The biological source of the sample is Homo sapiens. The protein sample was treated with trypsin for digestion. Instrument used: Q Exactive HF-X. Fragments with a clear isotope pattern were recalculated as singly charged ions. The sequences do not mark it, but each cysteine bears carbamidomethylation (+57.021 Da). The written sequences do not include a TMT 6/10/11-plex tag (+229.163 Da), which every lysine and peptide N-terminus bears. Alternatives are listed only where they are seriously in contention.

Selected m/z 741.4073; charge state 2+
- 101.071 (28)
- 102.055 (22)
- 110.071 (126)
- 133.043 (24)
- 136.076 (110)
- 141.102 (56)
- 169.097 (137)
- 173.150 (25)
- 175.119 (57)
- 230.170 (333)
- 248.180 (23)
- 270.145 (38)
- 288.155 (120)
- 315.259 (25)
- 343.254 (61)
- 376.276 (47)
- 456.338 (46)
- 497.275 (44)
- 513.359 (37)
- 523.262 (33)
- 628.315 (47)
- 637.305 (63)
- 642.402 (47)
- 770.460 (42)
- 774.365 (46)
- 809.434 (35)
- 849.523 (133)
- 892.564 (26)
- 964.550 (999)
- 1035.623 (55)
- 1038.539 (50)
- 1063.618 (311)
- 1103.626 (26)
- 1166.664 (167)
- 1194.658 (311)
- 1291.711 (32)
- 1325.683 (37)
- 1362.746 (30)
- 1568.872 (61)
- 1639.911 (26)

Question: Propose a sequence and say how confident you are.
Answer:
1) FKDDVMPAT (very strong)

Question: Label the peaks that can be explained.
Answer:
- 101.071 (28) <unassigned>
- 102.055 (22) <y1-H2O>
- 110.071 (126) <unassigned>
- 133.043 (24) <unassigned>
- 136.076 (110) <unassigned>
- 141.102 (56) <internal PA-CO>
- 169.097 (137) <internal PA>
- 173.150 (25) <unassigned>
- 175.119 (57) <unassigned>
- 230.170 (333) <cleaved tag>
- 248.180 (23) <unassigned>
- 270.145 (38) <y3-H2O>
- 288.155 (120) <y3>
- 315.259 (25) <unassigned>
- 343.254 (61) <unassigned>
- 376.276 (47) <unassigned>
- 456.338 (46) <unassigned>
- 497.275 (44) <unassigned>
- 513.359 (37) <unassigned>
- 523.262 (33) <unassigned>
- 628.315 (47) <unassigned>
- 637.305 (63) <unassigned>
- 642.402 (47) <unassigned>
- 770.460 (42) <unassigned>
- 774.365 (46) <unassigned>
- 809.434 (35) <unassigned>
- 849.523 (133) <b3>
- 892.564 (26) <unassigned>
- 964.550 (999) <b4>
- 1035.623 (55) <a5>
- 1038.539 (50) <unassigned>
- 1063.618 (311) <b5>
- 1103.626 (26) <unassigned>
- 1166.664 (167) <a6>
- 1194.658 (311) <b6>
- 1291.711 (32) <b7>
- 1325.683 (37) <unassigned>
- 1362.746 (30) <b8>
- 1568.872 (61) <unassigned>
- 1639.911 (26) <unassigned>